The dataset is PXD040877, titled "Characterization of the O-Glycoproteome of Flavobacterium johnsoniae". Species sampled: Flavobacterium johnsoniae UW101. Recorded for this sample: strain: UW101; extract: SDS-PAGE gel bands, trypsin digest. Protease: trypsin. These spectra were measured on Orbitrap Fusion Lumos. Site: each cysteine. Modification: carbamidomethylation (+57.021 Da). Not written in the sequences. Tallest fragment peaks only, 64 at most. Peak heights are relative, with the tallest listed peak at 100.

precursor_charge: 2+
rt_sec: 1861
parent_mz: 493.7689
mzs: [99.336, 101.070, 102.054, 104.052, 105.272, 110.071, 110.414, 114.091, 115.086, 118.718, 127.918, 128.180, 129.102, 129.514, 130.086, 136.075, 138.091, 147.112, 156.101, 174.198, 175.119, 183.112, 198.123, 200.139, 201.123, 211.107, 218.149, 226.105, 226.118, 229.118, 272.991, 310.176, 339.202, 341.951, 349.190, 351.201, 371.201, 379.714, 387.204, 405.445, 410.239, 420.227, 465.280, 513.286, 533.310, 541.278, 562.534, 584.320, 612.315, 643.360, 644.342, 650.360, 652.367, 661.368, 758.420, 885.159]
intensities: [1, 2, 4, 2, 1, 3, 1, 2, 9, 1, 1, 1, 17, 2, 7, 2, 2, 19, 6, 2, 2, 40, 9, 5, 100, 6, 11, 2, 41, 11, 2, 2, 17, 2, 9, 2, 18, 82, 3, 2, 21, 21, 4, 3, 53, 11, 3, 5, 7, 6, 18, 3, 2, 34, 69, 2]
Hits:
* EVPQLAMAK (prob. 99%)
Modified residues: none
Precursor error: -3.4 ppm
Matched intensity: 83%
Cleavages seen: 7 of 8
Protein match: 3-methyl-2-oxobutanoate dehydrogenase (2-methylpropanoyl-transferring) (Fjoh_4512, A5FBA2)
Precursor neutral mass: 985.523 Da
Residues whose order the peaks leave open: E1-V2
Identified fragments:
101.070 → immonium Q
102.054 → a1
104.052 → immonium M
129.102 → y1-H2O
130.086 → y1-NH3
147.112 → y1
198.123 → int. PQ-CO
200.139 → y2-H2O
201.123 → a2
211.107 → b2-H2O
218.149 → y2
226.118 → int. PQ
229.118 → b2
339.202 → int. PQL
349.190 → y3
371.201 → y7-NH3 2+
379.714 → y7 2+
387.204 → int. LAMA
410.239 → int. PQLA
420.227 → y4
533.310 → y5
541.278 → int. PQLAM
612.315 → int. PQLAMA
644.342 → y6-NH3
661.368 → y6
758.420 → y7